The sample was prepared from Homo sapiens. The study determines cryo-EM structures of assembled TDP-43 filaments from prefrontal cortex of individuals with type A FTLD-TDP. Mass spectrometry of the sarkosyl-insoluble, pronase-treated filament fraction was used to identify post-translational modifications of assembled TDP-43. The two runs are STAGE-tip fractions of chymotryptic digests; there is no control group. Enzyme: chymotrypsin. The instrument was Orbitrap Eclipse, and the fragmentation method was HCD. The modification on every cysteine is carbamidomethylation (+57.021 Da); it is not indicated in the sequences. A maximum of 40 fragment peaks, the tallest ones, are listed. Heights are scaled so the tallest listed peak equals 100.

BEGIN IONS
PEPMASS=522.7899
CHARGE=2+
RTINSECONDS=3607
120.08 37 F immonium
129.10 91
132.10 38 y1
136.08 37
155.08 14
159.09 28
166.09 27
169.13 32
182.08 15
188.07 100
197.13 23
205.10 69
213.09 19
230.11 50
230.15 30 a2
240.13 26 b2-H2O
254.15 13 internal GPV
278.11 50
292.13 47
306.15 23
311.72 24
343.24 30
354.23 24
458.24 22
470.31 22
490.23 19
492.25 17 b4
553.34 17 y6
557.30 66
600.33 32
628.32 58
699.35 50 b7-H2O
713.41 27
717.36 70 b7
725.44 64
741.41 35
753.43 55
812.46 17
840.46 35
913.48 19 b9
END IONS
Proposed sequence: EKFSPAGPVL
Reliability: 0.90
Modifications: none; Chemical formula: C49H77N11O14; Monoisotopic mass: 1043.5651 Da; Mass error: +0.1 ppm; Matched intensity: 21%; Bonds covered: 3 of 9; From protein: Polyadenylate-binding protein 4 (PABPC4, Q13310); Residues: 29-38; Precursor neutral mass: 1043.565 Da; Order taken from the database: E1-S4, P5-G7, P8-V9